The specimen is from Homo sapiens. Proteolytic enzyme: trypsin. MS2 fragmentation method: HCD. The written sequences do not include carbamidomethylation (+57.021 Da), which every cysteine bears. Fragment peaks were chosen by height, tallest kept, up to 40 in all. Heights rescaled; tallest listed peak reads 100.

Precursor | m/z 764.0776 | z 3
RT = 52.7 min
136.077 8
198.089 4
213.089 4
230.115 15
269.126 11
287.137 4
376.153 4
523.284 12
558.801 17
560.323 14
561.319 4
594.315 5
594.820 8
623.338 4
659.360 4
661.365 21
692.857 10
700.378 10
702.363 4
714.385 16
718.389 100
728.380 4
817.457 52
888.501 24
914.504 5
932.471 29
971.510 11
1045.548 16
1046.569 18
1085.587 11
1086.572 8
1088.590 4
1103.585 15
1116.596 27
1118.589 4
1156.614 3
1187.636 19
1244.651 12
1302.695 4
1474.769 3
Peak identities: y5 (560.323) | y6 (661.365) | y7 (718.389) | y8 (817.457) | y9 (888.501) | y11 (1046.569) | y12 (1103.585) | y14++ (623.338) | b8 (932.471) | b9 (1045.548) | b9++ (523.284) | b10 (1116.596) | b10++ (558.801) | b11 (1187.636) | b11++ (594.315) | b12 (1244.651) | y7-H2O (700.378) | y12-H2O (1085.587) | y12-NH3 (1086.572) | y13-H2O (1156.614) | b14-H2O++ (692.857) | b15-H2O++ (728.380) | GTA internal (230.115) | AGGT internal (287.137) | PRIYE internal (659.360) | immonium Y (136.077)
Best hit: AAMPRIYELAAGGTAVGTGLNTR (90%)
PTMs: none
Calculated monoisotopic mass: 2289.1899 Da
Error: +9.2 ppm
Intensity explained: 84%
Backbone bonds with an ion: 10 of 22
Precursor neutral mass: 2289.211 Da